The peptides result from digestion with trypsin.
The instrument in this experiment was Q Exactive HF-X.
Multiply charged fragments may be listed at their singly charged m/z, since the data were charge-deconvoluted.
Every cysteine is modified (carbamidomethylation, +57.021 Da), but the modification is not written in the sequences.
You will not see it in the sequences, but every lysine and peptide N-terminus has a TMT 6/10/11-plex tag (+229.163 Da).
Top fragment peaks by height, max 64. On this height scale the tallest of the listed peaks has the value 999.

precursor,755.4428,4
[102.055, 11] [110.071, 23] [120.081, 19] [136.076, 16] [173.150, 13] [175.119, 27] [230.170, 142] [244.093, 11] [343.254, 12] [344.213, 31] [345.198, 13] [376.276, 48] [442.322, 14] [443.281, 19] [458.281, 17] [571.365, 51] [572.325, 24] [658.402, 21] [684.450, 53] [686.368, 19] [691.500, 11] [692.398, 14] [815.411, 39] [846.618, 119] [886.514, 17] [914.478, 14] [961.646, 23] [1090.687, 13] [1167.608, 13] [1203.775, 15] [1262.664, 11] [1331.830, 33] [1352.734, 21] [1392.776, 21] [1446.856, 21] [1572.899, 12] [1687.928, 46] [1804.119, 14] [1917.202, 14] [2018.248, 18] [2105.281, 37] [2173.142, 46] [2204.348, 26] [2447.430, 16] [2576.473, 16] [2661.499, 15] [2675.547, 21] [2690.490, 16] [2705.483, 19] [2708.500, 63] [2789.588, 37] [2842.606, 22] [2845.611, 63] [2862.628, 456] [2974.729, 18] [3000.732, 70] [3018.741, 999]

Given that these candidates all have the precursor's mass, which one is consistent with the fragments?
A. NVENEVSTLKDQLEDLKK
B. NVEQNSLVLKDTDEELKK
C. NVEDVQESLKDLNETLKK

Answer: A

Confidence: secure, 99%
Matched peaks: 102.055 = imm(E), 230.170 = intact tag, 344.213 = b1, 376.276 = y1, 443.281 = b2, 572.325 = b3, 686.368 = b4, 815.411 = b5, 846.618 = y3, 914.478 = b6, 961.646 = y4, 1090.687 = y5, 1203.775 = y6, 1331.830 = y7, 1446.856 = y8, 1572.899 = b10, 1687.928 = b11, 1804.119 = y9, 1917.202 = y10, 2018.248 = y11, 2105.281 = y12, 2173.142 = b15, 2204.348 = y13, 2447.430 = y15, 2576.473 = y16, 2675.547 = y17, 3018.741 = prec